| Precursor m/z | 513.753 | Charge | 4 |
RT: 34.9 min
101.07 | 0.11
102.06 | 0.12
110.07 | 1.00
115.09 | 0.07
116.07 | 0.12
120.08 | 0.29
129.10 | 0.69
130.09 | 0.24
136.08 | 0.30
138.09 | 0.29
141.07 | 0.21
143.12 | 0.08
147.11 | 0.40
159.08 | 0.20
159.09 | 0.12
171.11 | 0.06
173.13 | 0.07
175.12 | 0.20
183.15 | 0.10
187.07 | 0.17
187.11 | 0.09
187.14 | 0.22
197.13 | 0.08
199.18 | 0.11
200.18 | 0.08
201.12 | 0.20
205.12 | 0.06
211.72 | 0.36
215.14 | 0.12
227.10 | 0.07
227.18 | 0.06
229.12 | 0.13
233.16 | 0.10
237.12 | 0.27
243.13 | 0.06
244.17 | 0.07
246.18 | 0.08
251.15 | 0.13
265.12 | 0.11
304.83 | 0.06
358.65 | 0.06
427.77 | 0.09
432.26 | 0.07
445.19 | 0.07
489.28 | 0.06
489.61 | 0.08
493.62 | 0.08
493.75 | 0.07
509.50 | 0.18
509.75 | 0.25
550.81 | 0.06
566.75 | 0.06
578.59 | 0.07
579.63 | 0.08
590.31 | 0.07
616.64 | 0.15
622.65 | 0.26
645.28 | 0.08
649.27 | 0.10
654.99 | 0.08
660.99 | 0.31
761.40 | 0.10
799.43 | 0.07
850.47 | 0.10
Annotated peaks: 147.11 y1 +K, 246.18 y2 +V, 590.31 y5 +EQS, 850.47 y7 +FI, 550.81 y9 2+ +HL, 579.63 y15 3+, 622.65 y16 3+ +E, 660.99 y17 3+ +D, 187.07 b2 +AD, 129.10 y1-H2O, 130.09 y1-NH3, 159.08 a2, 509.50 prec-NH3 4+, 101.07 Q immonium, 102.06 E immonium, 110.07 H immonium, 120.08 F immonium, 509.75 prec-NH3 4+ 13C
Sequence: ADEGHSFAHHLFIEQSVK
Est. probability: 90%
Elemental formula: C92H134N26O28 | Theoretical neutral mass: 2050.9861 Da | Bonds covered: 8 of 17 | Species: Bacillus subtilis | Precursor neutral mass: 2050.983 Da

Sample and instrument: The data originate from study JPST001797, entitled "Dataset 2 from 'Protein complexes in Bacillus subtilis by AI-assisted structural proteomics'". Species of origin: Bacillus subtilis subsp. subtilis str. 168. Sample conditions: strain: 168; material: cell debris (insoluble fraction); treatment: in-cell crosslinking with DSSO; fraction: SCX 15-16. The sample was digested using trypsin. MS/MS acquired on Q Exactive HF.